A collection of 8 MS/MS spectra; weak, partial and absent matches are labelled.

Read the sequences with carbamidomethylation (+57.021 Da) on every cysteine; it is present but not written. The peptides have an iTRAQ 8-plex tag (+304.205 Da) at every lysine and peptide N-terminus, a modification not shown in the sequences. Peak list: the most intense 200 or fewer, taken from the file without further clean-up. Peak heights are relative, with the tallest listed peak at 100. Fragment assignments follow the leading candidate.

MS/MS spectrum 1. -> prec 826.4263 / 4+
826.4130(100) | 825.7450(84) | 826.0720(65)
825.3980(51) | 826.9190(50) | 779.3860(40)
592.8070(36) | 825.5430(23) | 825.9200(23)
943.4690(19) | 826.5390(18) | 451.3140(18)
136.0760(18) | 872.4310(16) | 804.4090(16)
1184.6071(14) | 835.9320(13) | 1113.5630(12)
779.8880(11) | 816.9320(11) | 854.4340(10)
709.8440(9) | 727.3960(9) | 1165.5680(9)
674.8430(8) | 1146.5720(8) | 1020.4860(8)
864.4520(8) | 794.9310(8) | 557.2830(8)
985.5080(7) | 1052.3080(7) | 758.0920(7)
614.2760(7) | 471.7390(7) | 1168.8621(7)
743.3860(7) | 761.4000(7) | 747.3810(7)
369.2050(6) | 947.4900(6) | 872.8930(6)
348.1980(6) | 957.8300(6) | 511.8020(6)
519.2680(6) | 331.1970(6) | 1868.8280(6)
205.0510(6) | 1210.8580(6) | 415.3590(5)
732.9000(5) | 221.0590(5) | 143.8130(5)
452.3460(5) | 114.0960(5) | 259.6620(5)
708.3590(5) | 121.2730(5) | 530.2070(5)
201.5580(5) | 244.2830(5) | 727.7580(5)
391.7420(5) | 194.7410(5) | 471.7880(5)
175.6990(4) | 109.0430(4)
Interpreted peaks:
y1+: 451.3140
y3+: 727.3960
y5+: 943.4690
y11++: 779.3860
y12++: 835.9320
b5+: 872.4310
b6+: 985.5080
b7+: 1113.5630
b8+: 1184.6071
y11-CH4SO++: 747.3810
b5-H2O+: 854.4340
imm Y: 136.0760
y11++ isotope: 779.8880
Sequence: TTDYSIQAYALTLPSESTLSEEM(ox)K (confidence 90%)
Modified residues: oxidation on M23
Precursor error: +0.7 ppm
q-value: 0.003
Organism: Phaeodactylum tricornutum

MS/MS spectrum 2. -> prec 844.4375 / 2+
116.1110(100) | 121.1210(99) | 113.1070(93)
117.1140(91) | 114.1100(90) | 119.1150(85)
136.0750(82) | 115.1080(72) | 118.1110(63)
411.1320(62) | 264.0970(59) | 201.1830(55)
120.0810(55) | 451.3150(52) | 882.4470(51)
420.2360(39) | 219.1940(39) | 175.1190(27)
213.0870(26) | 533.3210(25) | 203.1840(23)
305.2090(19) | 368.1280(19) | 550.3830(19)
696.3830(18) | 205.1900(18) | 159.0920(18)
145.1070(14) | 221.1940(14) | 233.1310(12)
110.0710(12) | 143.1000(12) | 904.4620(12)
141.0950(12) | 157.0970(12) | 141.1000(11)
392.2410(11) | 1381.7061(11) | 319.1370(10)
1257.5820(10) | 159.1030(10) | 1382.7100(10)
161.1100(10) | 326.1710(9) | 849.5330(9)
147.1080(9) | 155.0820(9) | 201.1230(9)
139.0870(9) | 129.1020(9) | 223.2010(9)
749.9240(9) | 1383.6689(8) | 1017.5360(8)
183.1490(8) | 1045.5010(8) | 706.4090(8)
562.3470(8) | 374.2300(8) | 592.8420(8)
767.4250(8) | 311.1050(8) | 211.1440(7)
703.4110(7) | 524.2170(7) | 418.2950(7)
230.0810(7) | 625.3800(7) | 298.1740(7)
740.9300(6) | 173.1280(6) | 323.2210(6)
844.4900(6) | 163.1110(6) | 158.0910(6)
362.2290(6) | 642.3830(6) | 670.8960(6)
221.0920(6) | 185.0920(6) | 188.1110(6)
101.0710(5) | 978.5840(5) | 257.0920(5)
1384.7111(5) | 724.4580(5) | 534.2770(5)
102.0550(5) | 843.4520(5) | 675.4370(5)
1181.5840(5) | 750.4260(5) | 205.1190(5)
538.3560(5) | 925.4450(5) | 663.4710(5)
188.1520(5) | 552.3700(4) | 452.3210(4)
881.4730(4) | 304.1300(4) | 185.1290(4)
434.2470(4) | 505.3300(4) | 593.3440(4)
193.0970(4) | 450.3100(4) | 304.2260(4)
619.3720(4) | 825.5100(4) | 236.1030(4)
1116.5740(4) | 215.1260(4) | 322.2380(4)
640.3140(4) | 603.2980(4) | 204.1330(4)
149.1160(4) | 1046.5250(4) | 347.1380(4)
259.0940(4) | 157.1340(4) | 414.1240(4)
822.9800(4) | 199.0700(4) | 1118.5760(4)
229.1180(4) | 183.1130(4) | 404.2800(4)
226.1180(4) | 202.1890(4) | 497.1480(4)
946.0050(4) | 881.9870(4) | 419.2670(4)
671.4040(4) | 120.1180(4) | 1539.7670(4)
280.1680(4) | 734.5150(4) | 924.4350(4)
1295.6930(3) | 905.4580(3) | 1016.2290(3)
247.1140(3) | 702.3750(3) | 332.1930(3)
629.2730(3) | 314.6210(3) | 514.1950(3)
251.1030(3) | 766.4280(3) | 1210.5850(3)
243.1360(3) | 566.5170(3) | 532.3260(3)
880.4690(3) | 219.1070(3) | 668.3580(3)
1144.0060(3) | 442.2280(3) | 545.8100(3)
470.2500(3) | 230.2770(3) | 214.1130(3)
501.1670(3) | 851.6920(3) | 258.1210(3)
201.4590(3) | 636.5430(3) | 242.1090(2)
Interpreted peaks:
y2+: 205.1190
b1+: 420.2360
b2+: 533.3210
b3+: 696.3830
b4+: 767.4250
b5+: 882.4470
b6+: 1045.5010
b8+: 1257.5820
a1+: 392.2410
a2+: 505.3300
int. PDL: 326.1710
imm Y: 136.0750
whole tag: 305.2090
tag reporter: 113.1070
tag reporter: 114.1100
tag reporter: 115.1080
tag reporter: 116.1110
tag reporter: 117.1140
tag reporter: 118.1110
tag reporter: 119.1150
tag reporter: 120.1180
tag reporter: 121.1210
Sequence: DIYADYPDLISV (confidence 85%); or other (confidence 15%)
Modified residues: only the fixed ones
Precursor error: -3.2 ppm
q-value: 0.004
Organism: Phaeodactylum tricornutum

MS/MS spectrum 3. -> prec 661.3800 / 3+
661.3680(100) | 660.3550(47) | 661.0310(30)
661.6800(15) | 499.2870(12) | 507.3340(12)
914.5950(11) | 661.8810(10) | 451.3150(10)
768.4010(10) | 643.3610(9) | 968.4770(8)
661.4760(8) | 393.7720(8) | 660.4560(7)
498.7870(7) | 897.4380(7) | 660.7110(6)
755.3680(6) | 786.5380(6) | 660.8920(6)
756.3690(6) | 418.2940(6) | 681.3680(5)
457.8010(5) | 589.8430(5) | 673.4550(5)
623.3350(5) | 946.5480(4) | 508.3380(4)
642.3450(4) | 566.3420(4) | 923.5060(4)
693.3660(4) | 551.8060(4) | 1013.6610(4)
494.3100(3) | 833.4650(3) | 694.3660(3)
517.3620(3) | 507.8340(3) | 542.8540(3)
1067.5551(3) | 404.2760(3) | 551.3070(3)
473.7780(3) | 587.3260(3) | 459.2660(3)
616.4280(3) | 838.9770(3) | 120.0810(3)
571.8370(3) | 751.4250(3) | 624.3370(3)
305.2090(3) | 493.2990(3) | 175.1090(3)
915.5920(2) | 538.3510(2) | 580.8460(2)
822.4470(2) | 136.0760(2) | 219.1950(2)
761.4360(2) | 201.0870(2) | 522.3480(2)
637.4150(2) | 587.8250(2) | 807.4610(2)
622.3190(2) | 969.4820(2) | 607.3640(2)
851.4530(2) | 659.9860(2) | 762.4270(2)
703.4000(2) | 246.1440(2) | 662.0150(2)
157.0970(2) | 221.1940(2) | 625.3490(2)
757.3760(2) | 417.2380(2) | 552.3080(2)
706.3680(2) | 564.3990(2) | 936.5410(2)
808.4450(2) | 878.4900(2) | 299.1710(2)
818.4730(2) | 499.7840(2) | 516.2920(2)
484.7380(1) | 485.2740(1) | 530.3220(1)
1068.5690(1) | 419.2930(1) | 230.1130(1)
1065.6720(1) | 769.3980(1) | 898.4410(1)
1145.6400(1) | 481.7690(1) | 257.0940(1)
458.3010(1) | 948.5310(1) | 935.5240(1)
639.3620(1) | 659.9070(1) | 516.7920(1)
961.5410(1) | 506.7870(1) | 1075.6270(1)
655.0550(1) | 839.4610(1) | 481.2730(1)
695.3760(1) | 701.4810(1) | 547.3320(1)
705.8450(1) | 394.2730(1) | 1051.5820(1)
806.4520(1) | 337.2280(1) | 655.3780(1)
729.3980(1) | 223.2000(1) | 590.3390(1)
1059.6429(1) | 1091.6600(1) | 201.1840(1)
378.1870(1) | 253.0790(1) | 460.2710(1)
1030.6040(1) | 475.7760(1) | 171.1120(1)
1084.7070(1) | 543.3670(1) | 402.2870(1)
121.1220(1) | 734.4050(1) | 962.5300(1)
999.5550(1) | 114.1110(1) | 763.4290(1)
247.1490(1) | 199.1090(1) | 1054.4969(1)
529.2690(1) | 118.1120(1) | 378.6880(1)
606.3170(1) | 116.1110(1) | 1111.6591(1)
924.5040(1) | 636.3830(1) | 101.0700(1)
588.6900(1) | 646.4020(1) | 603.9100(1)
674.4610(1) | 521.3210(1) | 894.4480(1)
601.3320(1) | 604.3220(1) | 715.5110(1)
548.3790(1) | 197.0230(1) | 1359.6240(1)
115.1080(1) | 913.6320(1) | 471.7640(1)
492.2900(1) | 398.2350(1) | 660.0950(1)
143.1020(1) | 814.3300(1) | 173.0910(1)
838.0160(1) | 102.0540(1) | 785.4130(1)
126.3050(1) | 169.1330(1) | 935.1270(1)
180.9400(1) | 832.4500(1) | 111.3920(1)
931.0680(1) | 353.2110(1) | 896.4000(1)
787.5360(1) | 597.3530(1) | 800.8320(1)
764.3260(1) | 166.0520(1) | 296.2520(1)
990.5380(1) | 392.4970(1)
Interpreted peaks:
y1+: 451.3150
y4+: 751.4250
y5+: 822.4470
y6+: 923.5060
y10++: 639.3620
b6+: 833.4650
b7+: 946.5480
b8+: 1059.6429
y4-NH3+: 734.4050
y8-H2O++: 566.3420
precursor-H2O+++: 655.3780
imm E: 102.0540
whole tag: 305.2090
tag reporter: 114.1110
tag reporter: 115.1080
tag reporter: 116.1110
tag reporter: 118.1120
tag reporter: 121.1220
y6+ isotope: 924.5040
Sequence: TADLAGLITAENGK (confidence 70%); or other (confidence 30%)

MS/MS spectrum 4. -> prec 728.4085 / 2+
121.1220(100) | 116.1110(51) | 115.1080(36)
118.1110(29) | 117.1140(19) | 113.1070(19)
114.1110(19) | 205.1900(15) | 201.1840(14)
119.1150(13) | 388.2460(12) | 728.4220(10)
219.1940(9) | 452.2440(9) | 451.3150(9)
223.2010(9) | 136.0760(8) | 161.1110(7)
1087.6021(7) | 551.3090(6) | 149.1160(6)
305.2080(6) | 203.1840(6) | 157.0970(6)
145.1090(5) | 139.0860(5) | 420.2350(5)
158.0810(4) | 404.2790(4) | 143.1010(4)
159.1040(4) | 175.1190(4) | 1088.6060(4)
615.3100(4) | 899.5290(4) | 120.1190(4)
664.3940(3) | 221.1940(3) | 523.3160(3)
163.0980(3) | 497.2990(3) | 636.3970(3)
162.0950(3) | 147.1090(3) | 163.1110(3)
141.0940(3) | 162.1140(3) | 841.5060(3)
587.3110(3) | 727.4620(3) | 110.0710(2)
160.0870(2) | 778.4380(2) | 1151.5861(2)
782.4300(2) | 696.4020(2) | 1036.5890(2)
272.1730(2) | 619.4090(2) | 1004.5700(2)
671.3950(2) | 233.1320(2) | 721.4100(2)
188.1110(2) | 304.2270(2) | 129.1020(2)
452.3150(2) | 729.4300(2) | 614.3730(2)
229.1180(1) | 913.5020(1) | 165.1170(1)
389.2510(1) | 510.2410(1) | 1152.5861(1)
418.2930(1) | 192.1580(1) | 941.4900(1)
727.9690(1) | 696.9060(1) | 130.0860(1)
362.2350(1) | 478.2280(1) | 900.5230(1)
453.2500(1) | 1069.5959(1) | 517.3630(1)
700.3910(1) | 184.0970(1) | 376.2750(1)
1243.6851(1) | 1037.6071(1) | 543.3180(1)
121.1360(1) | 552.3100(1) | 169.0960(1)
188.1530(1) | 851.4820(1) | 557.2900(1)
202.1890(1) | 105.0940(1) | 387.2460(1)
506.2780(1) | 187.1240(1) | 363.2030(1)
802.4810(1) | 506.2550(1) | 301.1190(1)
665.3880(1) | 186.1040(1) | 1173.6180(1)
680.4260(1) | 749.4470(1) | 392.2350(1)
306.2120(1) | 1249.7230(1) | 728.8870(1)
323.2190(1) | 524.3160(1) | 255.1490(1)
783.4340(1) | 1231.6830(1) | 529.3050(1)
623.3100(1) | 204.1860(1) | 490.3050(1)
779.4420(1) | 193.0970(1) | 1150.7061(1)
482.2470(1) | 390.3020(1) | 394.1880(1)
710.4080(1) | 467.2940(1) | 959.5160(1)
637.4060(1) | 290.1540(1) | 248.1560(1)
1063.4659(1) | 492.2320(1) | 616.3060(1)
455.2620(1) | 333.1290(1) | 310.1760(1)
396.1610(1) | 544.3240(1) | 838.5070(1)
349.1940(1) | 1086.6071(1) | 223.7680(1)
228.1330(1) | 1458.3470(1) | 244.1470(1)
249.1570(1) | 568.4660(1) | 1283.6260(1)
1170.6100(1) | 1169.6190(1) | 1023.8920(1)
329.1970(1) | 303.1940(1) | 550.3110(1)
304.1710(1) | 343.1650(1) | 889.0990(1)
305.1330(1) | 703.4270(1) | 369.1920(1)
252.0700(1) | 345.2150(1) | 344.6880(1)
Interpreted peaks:
y1+: 451.3150
y2+: 614.3730
y3+: 671.3950
y5+: 841.5060
y6+: 1004.5700
b1+: 452.2440
b2+: 615.3100
y4-H2O+: 710.4080
b2-CH4SO+: 551.3090
b3-CH4SO+: 664.3940
b4-CH4SO+: 721.4100
b5-CH4SO+: 778.4380
a2+: 587.3110
a3+: 700.3910
precursor-CH4SO++: 696.4020
imm Y: 136.0760
whole tag: 305.2080
tag reporter: 113.1070
tag reporter: 114.1110
tag reporter: 115.1080
tag reporter: 116.1110
tag reporter: 117.1140
tag reporter: 118.1110
tag reporter: 119.1150
tag reporter: 120.1190
tag reporter: 121.1220
whole tag isotope: 306.2120
y1+ isotope: 452.3150
b1+ isotope: 453.2500
b2-CH4SO+ isotope: 552.3100
precursor-CH4SO++ isotope: 696.9060
b5-CH4SO+ isotope: 779.4420
Sequence: M(ox)YLGGYK (confidence 55%); or other (confidence 45%)

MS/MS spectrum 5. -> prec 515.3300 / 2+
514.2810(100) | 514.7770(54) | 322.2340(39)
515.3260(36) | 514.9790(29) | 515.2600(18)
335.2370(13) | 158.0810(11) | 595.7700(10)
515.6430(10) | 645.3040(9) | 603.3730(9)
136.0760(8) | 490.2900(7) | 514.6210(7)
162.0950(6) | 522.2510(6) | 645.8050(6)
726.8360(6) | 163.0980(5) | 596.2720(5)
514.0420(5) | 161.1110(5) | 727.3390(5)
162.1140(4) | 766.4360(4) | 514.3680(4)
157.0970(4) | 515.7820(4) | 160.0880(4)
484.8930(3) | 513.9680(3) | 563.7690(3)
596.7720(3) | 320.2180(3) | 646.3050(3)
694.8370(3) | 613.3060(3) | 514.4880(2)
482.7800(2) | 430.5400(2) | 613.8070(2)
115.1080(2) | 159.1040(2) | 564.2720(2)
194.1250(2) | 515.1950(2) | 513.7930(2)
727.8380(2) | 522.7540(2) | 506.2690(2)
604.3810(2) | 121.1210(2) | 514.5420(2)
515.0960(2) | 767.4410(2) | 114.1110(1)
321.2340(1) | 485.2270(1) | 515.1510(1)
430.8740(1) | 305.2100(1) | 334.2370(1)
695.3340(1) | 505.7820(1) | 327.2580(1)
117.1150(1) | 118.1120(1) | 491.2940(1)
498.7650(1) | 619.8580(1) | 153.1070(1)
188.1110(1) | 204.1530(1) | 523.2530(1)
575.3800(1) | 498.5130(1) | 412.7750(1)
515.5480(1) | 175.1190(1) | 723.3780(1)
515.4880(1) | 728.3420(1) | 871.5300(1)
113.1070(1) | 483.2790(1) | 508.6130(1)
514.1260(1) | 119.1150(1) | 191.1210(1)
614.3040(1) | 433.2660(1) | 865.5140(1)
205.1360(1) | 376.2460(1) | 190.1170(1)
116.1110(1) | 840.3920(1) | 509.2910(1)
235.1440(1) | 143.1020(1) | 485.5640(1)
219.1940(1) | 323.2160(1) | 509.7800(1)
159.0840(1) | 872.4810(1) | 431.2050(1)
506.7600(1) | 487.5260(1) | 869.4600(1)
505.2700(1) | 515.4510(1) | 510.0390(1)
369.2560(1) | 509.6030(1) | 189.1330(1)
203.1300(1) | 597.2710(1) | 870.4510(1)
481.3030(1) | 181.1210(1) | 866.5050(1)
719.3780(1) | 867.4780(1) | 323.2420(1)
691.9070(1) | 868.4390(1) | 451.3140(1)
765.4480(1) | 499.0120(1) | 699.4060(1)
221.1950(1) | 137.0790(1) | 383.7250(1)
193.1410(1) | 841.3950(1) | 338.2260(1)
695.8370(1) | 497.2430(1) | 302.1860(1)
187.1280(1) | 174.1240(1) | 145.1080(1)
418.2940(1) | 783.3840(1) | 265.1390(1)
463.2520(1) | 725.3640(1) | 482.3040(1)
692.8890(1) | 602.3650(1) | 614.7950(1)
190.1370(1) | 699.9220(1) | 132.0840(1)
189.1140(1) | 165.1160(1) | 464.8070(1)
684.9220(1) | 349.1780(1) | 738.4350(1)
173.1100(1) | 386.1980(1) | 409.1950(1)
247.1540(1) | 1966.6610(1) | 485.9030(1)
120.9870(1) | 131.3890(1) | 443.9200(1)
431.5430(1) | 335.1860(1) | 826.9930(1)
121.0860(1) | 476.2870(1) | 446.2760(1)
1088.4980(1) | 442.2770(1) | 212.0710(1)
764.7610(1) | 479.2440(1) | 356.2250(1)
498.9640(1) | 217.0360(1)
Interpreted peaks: none made
Sequence: none found

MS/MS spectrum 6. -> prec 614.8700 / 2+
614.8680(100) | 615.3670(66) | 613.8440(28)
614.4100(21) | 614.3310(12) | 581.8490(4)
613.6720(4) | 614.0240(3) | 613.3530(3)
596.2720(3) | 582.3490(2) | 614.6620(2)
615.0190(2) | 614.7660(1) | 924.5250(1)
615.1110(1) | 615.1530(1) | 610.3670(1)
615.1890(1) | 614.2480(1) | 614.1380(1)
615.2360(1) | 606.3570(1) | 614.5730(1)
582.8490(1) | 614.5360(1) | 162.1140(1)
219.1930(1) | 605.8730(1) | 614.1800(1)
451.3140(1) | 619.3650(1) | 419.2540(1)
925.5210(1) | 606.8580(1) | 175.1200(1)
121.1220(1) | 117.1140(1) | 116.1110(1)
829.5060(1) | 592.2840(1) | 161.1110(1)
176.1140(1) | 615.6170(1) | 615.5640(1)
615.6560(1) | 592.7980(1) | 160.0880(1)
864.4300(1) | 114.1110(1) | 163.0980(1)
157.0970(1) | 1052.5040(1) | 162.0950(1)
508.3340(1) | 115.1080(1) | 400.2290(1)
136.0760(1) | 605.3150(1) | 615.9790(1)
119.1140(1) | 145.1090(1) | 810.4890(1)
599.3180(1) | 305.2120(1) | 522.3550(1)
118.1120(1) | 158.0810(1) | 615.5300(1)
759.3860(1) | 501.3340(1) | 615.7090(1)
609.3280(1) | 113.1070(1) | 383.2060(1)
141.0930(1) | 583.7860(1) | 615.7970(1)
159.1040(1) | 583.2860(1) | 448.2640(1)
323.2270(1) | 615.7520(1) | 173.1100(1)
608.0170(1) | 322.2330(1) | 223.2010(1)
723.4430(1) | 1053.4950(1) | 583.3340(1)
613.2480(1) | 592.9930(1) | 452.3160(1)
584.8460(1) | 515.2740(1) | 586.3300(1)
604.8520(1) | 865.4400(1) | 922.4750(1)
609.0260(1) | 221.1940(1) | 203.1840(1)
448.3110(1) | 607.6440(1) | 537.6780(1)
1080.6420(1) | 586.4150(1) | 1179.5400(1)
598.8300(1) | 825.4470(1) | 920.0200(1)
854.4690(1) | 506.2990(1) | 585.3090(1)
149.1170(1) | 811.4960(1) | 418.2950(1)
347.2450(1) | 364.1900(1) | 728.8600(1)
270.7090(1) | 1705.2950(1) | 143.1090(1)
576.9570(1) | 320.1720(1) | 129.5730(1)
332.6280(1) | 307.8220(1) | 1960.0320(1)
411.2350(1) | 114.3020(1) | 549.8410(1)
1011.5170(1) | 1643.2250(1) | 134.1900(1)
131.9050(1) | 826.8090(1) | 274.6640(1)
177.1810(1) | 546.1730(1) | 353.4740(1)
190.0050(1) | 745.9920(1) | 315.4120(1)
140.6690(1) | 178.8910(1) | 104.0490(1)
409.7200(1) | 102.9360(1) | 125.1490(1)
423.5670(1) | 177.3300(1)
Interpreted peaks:
y1+: 175.1200
y4+: 400.2290
y6+: 610.3670
y7+: 723.4430
y8+: 810.4890
b1+: 419.2540
b3+: 619.3650
b5+: 829.5060
y4-NH3+: 383.2060
precursor-H2O++: 605.8730
precursor-NH3++: 606.3570
precursor++: 614.8680
whole tag: 305.2120
tag reporter: 113.1070
tag reporter: 114.1110
tag reporter: 115.1080
tag reporter: 116.1110
tag reporter: 117.1140
tag reporter: 118.1120
tag reporter: 119.1140
tag reporter: 121.1220
precursor-NH3++ isotope: 606.8580
y8+ isotope: 811.4960
Sequence: NSIPIPGAR (confidence 65%); or other (confidence 35%)

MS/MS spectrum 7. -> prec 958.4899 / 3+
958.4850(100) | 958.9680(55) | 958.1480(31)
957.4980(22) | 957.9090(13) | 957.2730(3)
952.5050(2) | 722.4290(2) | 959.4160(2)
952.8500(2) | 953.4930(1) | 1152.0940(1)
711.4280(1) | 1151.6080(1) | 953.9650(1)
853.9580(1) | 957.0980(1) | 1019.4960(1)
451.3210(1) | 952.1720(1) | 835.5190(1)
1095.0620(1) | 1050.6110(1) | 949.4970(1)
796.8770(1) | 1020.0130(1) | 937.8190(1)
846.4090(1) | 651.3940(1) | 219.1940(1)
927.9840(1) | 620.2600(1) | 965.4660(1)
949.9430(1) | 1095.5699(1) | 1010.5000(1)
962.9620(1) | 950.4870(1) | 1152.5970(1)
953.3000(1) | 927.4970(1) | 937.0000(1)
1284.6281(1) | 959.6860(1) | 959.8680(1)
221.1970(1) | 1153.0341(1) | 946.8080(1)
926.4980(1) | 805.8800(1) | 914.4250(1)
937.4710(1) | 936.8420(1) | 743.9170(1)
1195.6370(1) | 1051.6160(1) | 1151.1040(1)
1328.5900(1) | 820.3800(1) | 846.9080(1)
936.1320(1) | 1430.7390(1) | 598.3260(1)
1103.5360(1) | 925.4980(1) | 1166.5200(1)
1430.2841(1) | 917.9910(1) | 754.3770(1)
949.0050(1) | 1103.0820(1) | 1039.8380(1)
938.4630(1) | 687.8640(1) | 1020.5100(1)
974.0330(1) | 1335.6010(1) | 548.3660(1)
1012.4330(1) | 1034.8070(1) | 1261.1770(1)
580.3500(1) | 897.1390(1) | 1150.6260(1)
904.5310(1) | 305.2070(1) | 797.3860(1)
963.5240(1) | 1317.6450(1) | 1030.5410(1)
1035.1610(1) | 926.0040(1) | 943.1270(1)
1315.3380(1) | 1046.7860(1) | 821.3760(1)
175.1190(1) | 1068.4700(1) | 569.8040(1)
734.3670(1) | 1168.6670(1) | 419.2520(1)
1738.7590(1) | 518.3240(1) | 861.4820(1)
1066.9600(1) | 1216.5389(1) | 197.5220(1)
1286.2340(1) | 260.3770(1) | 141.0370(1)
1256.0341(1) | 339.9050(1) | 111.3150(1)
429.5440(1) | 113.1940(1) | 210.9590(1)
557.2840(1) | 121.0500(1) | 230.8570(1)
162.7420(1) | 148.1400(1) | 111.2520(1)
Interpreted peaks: none made
Sequence: unknown

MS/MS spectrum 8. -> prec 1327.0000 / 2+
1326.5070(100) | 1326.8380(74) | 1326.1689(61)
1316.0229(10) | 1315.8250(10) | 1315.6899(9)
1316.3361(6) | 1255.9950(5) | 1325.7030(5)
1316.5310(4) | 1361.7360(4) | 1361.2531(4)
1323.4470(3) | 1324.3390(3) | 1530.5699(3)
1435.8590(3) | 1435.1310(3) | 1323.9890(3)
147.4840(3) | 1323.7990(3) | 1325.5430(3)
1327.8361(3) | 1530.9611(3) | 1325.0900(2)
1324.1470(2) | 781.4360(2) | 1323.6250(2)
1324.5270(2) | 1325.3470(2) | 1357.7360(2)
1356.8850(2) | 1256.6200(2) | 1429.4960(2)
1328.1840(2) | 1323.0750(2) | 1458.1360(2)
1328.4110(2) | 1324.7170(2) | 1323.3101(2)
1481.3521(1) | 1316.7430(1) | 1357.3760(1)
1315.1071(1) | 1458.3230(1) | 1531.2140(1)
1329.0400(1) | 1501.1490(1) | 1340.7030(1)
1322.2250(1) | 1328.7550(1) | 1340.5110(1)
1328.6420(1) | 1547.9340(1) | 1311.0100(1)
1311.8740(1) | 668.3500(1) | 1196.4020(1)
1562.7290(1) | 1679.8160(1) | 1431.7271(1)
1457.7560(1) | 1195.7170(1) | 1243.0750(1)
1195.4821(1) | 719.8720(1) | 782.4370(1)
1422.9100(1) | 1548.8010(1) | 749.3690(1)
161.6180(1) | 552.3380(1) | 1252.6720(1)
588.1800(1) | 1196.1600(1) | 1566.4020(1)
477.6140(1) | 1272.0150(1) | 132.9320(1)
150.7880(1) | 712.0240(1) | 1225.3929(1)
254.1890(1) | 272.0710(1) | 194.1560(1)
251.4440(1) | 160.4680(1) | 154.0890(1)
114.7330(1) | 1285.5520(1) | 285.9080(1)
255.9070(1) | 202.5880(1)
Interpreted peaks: none made
Sequence: unidentified

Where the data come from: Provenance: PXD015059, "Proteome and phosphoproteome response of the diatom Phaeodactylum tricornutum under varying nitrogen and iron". The biological material was derived from Phaeodactylum tricornutum. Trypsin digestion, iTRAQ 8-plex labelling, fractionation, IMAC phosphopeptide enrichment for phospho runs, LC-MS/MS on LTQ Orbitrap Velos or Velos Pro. enzyme=trypsin. Analysis was carried out on LTQ Orbitrap Velos.